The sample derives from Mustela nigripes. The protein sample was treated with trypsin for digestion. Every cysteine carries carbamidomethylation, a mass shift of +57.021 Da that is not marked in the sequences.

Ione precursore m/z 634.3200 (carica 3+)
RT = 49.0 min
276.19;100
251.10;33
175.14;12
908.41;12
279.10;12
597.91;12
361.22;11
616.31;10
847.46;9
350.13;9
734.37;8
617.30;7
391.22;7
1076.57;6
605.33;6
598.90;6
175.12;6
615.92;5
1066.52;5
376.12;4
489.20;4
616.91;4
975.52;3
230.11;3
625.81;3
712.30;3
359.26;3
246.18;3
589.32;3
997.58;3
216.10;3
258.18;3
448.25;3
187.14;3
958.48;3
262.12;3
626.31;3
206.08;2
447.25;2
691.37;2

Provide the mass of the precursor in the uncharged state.
Neutral mass: 1899.938 Da; formula: (m/z − 1.00728) × 3.

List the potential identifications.
DYAFNTLTQLEMDLVK
Probability correct: 0.99

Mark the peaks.
| m/z | ion |
|---|---|
| 246.18 | y2 |
| 251.10 | a2 |
| 279.10 | b2 |
| 350.13 | b3 |
| 359.26 | y3 |
| 376.12 | internal-EMD |
| 605.33 | y5 |
| 712.30 | b6 |
| 734.37 | y6 |
| 847.46 | y7 |
| 908.41 | b8-H2O |
| 975.52 | y8 |
| 1076.57 | y9 |

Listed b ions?
b2, b3 and b6.

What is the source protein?
Protein FAM209A (LOC101684637, M3Y4S4, Mustela putorius), residues 109 to 124; it is shared, with other genes numbering 1.